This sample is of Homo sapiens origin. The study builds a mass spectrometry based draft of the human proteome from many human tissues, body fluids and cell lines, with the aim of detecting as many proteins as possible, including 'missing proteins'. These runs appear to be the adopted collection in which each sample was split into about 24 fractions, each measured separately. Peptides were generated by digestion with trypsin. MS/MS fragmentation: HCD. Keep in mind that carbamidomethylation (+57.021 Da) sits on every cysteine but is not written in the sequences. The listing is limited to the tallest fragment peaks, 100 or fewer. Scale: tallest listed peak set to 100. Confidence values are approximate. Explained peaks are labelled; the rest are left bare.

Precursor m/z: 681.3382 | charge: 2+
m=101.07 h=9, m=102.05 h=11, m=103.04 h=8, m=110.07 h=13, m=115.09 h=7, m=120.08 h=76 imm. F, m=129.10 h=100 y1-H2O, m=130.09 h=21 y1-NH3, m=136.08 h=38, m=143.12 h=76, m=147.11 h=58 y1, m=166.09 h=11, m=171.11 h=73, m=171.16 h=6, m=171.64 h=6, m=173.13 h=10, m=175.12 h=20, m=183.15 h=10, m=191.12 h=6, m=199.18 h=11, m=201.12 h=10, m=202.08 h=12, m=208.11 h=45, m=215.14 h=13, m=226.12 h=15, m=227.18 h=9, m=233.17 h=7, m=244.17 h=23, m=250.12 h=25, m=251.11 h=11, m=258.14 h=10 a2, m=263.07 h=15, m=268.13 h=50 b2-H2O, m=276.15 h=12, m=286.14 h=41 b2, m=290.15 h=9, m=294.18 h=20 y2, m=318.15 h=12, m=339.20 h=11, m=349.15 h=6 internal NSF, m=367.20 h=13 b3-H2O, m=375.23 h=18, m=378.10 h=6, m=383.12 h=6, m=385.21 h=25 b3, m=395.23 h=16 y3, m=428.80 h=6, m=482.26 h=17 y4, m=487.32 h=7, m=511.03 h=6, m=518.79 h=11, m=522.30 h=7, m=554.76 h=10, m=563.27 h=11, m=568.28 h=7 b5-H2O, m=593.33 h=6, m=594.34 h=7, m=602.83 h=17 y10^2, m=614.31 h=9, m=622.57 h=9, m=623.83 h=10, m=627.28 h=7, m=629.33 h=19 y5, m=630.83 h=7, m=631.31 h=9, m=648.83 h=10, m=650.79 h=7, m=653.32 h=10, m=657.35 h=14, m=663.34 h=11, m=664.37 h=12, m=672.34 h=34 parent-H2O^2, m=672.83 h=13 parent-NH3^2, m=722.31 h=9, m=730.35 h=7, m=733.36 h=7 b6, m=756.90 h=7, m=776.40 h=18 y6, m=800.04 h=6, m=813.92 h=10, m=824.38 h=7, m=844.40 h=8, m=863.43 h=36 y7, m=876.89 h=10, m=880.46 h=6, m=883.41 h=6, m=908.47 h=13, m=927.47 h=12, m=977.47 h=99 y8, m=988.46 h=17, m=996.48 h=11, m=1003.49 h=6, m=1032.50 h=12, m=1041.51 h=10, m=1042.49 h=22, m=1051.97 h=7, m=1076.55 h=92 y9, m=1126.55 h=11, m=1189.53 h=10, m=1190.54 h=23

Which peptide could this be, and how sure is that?
[Acetyl]-DKVNSFFSTFK
How sure: firm
Alternative assignments: nothing close

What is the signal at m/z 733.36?
m/z 733.36 is assigned as b6, that is, the first 6 residues (DKVNSF), charge 1+.